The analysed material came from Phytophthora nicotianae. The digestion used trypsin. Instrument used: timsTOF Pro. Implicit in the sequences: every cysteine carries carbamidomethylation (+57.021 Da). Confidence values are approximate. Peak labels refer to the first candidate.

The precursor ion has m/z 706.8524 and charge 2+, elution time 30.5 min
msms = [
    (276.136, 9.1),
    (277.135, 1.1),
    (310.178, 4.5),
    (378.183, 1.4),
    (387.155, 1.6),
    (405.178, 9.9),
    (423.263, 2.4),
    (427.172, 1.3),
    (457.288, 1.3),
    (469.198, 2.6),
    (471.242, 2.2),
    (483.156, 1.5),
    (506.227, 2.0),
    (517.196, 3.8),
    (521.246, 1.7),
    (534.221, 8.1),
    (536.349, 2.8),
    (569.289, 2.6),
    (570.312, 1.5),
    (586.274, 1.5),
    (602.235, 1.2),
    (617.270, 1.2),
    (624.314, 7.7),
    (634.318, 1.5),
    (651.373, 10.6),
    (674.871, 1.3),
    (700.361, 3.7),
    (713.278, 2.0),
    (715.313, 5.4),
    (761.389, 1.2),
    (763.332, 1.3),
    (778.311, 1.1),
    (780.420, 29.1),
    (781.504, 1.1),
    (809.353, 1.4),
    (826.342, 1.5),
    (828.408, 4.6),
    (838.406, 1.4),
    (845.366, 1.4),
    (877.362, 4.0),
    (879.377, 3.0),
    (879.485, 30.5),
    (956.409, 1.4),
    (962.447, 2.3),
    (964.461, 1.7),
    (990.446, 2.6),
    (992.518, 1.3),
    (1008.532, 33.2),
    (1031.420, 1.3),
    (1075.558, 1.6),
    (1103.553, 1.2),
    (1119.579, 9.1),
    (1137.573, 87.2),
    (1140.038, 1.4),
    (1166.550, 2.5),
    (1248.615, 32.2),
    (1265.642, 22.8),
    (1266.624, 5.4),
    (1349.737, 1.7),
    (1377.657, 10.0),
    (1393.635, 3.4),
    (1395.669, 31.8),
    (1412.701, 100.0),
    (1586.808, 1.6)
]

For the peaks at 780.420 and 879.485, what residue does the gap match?
It works out to 99.065, which fits valine (V) (residue mass 99.068).

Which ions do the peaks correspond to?
276.136 = b2; 310.178 = y2; 387.155 = internal QEE; 405.178 = b3; 423.263 = y3; 506.227 = a4; 517.196 = b4-NH3; 534.221 = b4; 536.349 = y4; 569.289 = y9²⁺; 624.314 = y10-H2O²⁺; 651.373 = y5; 780.420 = y6; 877.362 = b7; 879.485 = y7; 962.447 = a8; 990.446 = b8; 1008.532 = y8; 1137.573 = y9; 1248.615 = y10-NH3; 1265.642 = y10; 1412.701 = precursor

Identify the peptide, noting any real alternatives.
FQEEVEDLIYK - 99%

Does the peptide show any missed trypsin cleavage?
It has none.